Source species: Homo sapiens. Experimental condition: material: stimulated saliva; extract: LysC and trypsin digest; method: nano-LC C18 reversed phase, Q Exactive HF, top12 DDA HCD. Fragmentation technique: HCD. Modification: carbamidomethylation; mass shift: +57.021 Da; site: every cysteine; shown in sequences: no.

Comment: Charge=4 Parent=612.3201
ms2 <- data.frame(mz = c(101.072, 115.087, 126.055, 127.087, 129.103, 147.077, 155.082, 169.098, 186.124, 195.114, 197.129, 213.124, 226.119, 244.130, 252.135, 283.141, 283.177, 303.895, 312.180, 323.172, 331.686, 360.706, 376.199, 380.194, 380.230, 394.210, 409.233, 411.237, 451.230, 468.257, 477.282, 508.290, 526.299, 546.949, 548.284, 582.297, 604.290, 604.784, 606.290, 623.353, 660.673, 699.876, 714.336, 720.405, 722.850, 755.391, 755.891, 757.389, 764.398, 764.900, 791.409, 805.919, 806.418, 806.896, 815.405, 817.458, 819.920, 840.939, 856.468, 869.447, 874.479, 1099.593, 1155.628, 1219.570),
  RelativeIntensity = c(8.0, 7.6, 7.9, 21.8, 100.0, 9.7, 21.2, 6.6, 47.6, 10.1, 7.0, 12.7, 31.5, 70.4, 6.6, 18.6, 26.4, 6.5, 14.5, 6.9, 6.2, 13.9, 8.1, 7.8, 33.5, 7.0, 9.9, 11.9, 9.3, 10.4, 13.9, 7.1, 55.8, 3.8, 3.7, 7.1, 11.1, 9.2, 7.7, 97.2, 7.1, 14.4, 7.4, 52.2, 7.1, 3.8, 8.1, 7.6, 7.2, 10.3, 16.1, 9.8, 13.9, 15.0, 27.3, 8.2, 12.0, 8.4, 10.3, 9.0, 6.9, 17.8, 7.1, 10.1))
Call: [Carbamyl]-PSQSKDGQPPPGQPKGPPPPGQPK
Probability correct: 90%
Formula: C107H168N32O34 | Monoisotopic mass: 2445.2401 Da | Order not fixed by the main ion series: P1-G12, Q13-P14, P20-K24
Annotated peaks: 526.30: y5, 623.35: y6 +P, 312.18: y6(2+), 720.41: y7 +P, 360.71: y7(2+), 817.46: y8 +P, 409.23: y8(2+), 874.48: y9 +G, 1219.57: b12, 722.85: b14(2+) +QP, 815.41: b16(2+) +KG, 129.10: y1-H2O, 411.24: y4-H2O, 714.34: b14-NH3(2+), 806.90: b16-NH3(2+), 252.14: internal PPG, 283.14: internal GQP, 283.18: internal PKG, 323.17: internal QPP, 380.19: internal GQPP, 380.23: internal PKGP, 477.28: internal PKGPP, 508.29: internal PGQPK, 101.07: Imm-Q